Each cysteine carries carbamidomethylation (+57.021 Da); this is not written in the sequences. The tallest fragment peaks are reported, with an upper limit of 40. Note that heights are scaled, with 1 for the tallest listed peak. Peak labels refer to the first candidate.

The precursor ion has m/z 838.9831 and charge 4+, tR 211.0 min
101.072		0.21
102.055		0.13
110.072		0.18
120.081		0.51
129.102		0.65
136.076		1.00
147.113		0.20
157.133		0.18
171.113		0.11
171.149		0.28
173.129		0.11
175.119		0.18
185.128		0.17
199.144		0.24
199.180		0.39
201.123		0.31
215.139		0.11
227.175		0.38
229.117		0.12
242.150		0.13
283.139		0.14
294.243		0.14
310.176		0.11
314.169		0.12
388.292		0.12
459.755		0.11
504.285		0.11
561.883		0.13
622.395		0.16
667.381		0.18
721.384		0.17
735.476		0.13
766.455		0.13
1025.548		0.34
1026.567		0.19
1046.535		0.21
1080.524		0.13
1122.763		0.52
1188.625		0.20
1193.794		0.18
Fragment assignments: 147.113 -> y1, 388.292 -> y3, 1122.763 -> y10, 561.883 -> y10^2, 1193.794 -> y11, 667.381 -> b6, 766.455 -> b7, 1025.548 -> b10, 1188.625 -> b11, 129.102 -> y1-H2O, 504.285 -> b10-H2O^2, 283.139 -> int PGQ, 314.169 -> int EIA, 622.395 -> int PGQLIL, 101.072 -> Q immonium, 102.055 -> E immonium, 136.076 -> Y immonium
Leading candidate: KPEIAQVTSAYVASGSEQLSLAPGQLILILKK, probability 90%
Modified residues: none; Molecular formula: C152H258N38O46; Protein: Intersectin-2 (ITSN2, Q9NZM3); Organism: Homo sapiens; Measured neutral mass: 3351.903 Da; Order taken from the database: K1-Q6, T8-A10, V12-L21, P23-I29, L30-K31

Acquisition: Organism(s): Homo sapiens. Sample details: material: peripheral blood mononuclear cells; treatment: inflammatory stimulation; extract: nuclear proteins; method: Q Exactive LC-MS/MS. Enzymatic digestion was performed using trypsin. How were the ions fragmented? By HCD.